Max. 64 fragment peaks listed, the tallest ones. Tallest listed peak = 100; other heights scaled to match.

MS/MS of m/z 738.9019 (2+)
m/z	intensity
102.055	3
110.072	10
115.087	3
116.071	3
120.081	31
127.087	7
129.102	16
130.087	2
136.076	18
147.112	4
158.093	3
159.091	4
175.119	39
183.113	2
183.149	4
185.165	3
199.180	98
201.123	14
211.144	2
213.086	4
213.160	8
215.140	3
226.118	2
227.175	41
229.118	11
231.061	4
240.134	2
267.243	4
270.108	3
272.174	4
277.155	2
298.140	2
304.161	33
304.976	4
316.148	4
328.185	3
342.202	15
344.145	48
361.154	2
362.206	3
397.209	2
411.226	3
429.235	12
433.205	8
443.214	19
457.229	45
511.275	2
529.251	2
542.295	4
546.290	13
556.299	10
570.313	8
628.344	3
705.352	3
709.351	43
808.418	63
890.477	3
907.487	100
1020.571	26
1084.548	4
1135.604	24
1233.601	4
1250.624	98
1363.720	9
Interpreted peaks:
175.119	y1
304.161	y2
433.205	y3
546.290	y4
709.351	y5
808.418	y6
907.487	y7
1020.571	y8
1135.604	y9
1250.624	y10
1363.720	y11
227.175	b2
342.202	b3
457.229	b4
570.313	b5
158.093	y1-NH3
1233.601	y10-NH3
199.180	a2
429.235	a4
185.165	int. IV-CO
201.123	int. ID-CO
213.160	int. IV
229.118	int. ID
231.061	int. DD
277.155	int. YL
328.185	int. DIV
344.145	int. IDD
362.206	int. VVY
443.214	int. DDIV
102.055	E immonium
136.076	Y immonium
Shortlist: {"IIDDIVVYLEER": 0.99}
PTMs: none | Elemental formula: C67H109N15O22 | Intensity explained: 84% | Backbone bonds with an ion: 11 of 11 | Protein's organism: Dreissena polymorpha | Stretches of unproven order: none

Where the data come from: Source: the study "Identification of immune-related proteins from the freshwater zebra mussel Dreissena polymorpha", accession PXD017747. Sample from Dreissena polymorpha. Cleaved with trypsin. Measured on Q Exactive HF.